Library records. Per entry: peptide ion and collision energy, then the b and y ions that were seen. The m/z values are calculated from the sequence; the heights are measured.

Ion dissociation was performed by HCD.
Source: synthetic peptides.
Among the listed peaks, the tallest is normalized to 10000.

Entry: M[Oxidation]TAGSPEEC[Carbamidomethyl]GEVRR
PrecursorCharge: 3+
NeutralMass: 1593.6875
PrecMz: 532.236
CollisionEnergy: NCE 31
peak_mz: [724.333,673.810,638.291,609.780,566.264,517.738,453.217,430.288,388.695,320.127,249.090,215.648,175.119]
height: [2700,10000,8599,1899,6001,400,600,200,600,300,1801,200,400]
label: ["y13^2","y12^2","y11^2","y10^2","y9^2","y8^2","y7^2","y3","y6^2","b3","b2","y3^2","y1"]

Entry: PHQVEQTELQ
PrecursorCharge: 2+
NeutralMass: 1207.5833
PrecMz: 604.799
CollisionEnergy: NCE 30
peak_mz: [1062.521,949.437,820.395,719.347,591.289,531.764,475.222,462.246,410.701,389.203,363.178,360.177,296.148,260.160,235.119,147.076]
height: [5000,10000,1801,2900,3301,1801,7402,1899,1801,200,1300,900,300,1500,2500,4800]
label: ["b9","b8","b7","b6","b5","b9^2","b8^2","b4","b7^2","y3","b3","b6^2","b5^2","y2","b2","y1"]

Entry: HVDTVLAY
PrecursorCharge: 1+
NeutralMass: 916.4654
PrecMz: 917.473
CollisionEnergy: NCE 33
peak_mz: [736.399,665.362,552.278,453.209,352.162,253.118,237.135,182.081]
height: [3401,6099,7798,6699,4399,300,10000,200]
label: ["b7","b6","b5","b4","b3","y2","b2","y1"]

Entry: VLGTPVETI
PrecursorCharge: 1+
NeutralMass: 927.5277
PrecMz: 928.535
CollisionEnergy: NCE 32
peak_mz: [567.350,558.313,468.282,461.261,371.229,362.192,270.181,233.150,213.160,132.102]
height: [555,10000,1111,333,1444,1555,1666,1111,2778,1666]
label: ["b6","y5","b5","y4","b4","y3","b3","y2","b2","y1"]

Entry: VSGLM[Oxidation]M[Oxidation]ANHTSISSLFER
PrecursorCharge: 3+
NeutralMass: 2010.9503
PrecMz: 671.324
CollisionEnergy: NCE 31
peak_mz: [1361.681,1290.644,1176.601,1039.542,956.948,938.494,913.432,884.921,851.462,828.379,754.862,738.378,681.344,651.346,645.826,588.804,564.314,537.739,504.249,451.230,304.162,244.129,226.119,187.108,175.119]
height: [500,1200,2000,4399,4299,7500,3999,1100,3000,5898,3701,10000,1500,3401,500,1600,1600,400,400,2400,900,1801,4399,5200,3701]
label: ["y12","y11","y10","y9","y17^2","y8","y16^2","y15^2","y7","y14^2","y13^2","y6","y12^2","y5","y11^2","y10^2","y4","b10^2","b5","y3","y2","b3","y3^2","b2","y1"]

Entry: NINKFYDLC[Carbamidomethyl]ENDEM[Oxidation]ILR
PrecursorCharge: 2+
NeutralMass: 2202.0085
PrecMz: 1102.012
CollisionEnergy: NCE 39
peak_mz: [1586.682,1423.619,1308.592,1195.508,1035.478,906.435,895.431,792.392,780.404,677.365,617.341,548.323,470.272,401.287,342.177,288.203,228.134,175.119]
height: [526,395,658,789,395,658,263,395,526,1448,3289,526,395,2632,3552,2896,10000,9077]
label: ["y12","y11","y10","y9","y8","y7","b7","y6","b6","y5","b5","y4","b4","y3","b3","y2","b2","y1"]

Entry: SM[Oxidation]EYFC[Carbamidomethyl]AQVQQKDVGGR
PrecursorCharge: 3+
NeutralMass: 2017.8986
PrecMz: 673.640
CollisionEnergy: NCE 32
peak_mz: [1345.664,1185.633,1114.596,986.538,892.923,887.469,828.402,759.411,746.870,673.336,631.352,593.320,557.802,527.181,503.257,493.773,444.238,388.230,364.117,316.180,289.162,235.075,232.140,175.119]
height: [700,1300,1400,2300,8999,3899,6802,2400,10000,8198,2200,2800,800,1100,2300,700,500,4299,4900,200,1801,6602,100,400]
label: ["y12","y11","y10","y9","y15^2","y8","y14^2","y7","y13^2","y12^2","y6","y11^2","y10^2","b4","y5","y9^2","y8^2","y4","b3","y6^2","y3","b2","y2","y1"]